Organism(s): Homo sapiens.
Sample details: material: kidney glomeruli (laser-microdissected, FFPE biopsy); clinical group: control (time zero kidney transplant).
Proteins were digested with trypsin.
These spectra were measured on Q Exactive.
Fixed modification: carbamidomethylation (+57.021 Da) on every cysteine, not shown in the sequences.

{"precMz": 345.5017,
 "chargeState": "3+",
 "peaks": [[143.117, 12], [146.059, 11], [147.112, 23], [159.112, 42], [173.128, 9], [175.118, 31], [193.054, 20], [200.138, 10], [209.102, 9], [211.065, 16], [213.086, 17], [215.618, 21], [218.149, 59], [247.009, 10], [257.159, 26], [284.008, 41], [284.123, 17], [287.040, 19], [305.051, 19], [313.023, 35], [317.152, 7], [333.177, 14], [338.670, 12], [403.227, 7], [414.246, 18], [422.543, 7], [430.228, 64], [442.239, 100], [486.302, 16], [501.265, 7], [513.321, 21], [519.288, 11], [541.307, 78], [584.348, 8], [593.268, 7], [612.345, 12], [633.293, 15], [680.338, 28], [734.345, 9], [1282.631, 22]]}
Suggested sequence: SVNTHDYAK
Chance of being right: 98%
Modifications: none | Formula: C44H67N13O16 | Precursor mass error: +0.4 ppm | Bond coverage: 4 of 8 | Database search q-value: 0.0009 | Species: Homo sapiens | Observed mass: 1033.483 Da | Order not fixed by the main ion series: S1-N3, H5-Y7
Fragment annotation: 147.112 [y1]; 159.112 [a2]; 200.138 [y2-H2O]; 218.149 [y2]; 284.123 [b3-NH3]; 317.152 [y5++]; 633.293 [y5]; 734.345 [y6]